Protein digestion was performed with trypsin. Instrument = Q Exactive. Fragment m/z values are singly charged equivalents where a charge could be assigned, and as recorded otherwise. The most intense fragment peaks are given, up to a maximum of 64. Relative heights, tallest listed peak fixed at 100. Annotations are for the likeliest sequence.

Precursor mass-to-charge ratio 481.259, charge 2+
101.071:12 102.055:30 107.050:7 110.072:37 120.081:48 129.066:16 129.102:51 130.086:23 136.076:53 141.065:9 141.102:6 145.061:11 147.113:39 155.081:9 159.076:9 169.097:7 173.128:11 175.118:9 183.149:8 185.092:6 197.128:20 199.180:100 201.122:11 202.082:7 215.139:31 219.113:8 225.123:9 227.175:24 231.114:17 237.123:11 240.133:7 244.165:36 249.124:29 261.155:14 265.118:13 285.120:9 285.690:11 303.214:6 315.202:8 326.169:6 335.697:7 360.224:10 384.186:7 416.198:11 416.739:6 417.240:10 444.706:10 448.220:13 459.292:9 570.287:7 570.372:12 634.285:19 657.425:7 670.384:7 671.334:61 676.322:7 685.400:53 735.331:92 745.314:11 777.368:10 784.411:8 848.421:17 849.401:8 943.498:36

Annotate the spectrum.
147.113 is y1 +K, 244.165 is y2 +P, 315.202 is y3 +A, 634.285 is y6 +GM(ox)D, 735.331 is y7 +T, 848.421 is y8 +L, 227.175 is b2 +IL, 129.102 is y1-H2O, 130.086 is y1-NH3, 570.287 is y6-CH4SO, 671.334 is y7-CH4SO, 416.198 is y8-NH3(2+), 199.180 is a2

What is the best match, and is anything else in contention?
ILTGM(ox)DAPK
Estimated confidence: 0.90